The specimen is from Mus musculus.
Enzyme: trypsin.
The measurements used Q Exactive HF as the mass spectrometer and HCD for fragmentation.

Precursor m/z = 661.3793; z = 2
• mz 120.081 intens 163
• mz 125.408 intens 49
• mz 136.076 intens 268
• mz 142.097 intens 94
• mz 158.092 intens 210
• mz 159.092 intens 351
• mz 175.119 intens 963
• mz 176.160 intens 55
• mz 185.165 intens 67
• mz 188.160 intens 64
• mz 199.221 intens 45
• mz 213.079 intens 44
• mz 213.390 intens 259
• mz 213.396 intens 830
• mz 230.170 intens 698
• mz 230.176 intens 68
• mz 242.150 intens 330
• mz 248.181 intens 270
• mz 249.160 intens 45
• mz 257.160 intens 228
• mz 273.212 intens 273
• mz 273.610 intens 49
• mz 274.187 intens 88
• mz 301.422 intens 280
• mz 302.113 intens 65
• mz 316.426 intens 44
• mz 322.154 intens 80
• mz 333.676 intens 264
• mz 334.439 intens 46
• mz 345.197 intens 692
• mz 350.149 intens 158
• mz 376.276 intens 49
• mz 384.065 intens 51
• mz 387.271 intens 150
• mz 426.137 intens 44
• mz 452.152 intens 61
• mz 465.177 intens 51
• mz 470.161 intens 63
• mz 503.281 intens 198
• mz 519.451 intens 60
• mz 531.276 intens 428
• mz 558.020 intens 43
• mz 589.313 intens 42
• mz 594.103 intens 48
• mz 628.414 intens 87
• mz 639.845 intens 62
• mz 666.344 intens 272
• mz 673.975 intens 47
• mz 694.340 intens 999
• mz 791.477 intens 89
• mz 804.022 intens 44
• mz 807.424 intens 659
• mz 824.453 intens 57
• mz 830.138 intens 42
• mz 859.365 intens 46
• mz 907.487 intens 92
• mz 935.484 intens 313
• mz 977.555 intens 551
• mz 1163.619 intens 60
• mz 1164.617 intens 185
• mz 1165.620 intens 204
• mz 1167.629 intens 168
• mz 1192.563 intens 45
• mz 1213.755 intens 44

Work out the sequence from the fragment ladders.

The precursor ion at m/z 661.3793 carries charge 2+, so its neutral mass is 1320.744 Da.

y series read C-terminus first; origin at water plus a proton (19.018):
y1 175.119: +156.101 = R
y2 274.187: +99.068 = V
y3 387.271: +113.084 = L/I
y5 628.414: +241.143 = a gap that fits L/I + Q (order open)
y6 791.477: +163.063 = Y
y7 977.555: +186.078 = W
How far from the last y ion to MH+? 344.20 = D with the terminal +229.16

Take a proton (1.007) as the start and read the b series from the N-terminus:
b1 345.197: +344.190 = D with the terminal +229.16
b2 531.276: +186.079 = W
b3 694.340: +163.064 = Y
b4 807.424: +113.084 = L/I
b5 935.484: +128.060 = Q
Whole peptide (MH+, less water) minus the last b ion: 368.26 = a gap of unknown composition

Answer: the peptide is [TMT6plex]-DWYLQLVR, with calculated mass 1320.739 Da. The ladders do not distinguish L from I.

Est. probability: 99%
Interpreted peaks: {"y1": 175.119, "y2": 274.187, "y3": 387.271, "y5": 628.414, "y6": 791.477, "y7": 977.555, "b1": 345.197, "b2": 531.276, "b3": 694.340, "b4": 807.424, "b5": 935.484, "y1-NH3": 158.092, "y2-NH3": 257.160, "a2": 503.281, "a3": 666.344, "a5": 907.487, "int LQ": 242.150, "int WY-CO": 322.154, "int WY": 350.149, "Imm-Y": 136.076, "Imm-W": 159.092, "whole tag": 230.170}